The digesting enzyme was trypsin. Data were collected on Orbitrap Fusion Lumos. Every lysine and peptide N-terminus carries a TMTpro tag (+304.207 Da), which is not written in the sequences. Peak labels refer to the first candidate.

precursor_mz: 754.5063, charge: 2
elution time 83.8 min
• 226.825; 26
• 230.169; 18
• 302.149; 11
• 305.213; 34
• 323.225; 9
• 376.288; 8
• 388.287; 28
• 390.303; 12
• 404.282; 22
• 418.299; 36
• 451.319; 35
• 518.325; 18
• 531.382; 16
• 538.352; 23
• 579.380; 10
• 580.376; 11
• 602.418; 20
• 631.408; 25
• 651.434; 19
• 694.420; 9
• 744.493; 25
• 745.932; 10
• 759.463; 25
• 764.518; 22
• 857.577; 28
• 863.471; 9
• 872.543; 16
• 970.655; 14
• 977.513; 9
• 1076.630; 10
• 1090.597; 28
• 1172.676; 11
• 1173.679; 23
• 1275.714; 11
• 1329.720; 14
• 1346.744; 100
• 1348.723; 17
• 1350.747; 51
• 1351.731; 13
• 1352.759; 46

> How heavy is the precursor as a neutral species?
Taking the proton mass 1.00728 off the m/z and then multiplying by 2 gives 1506.998 Da.

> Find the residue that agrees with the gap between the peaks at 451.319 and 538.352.
It works out to 87.033, which fits serine (S) (residue mass 87.032).

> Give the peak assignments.
y1 +K 451.319
y2 +S 538.352
y3 +I 651.434
y4 +L 764.518
b1 +V 404.282
b2 +N 518.325
b3 +L 631.408
b4 +I 744.493
b5 +L 857.577
b6 +I 970.655
a1 376.288
cleaved tag 305.213

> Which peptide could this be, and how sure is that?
{"VNLILISK": "99%"}

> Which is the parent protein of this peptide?
histidine kinase (Bd0216, Q6MR81), residues 168 to 175.

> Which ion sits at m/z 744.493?
The peak at m/z 744.493 belongs to b4, i.e. the first 4 residues (VNLI), charge 1+.

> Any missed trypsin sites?
No.

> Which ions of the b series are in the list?
b1, b2, b3, b4, b5 and b6.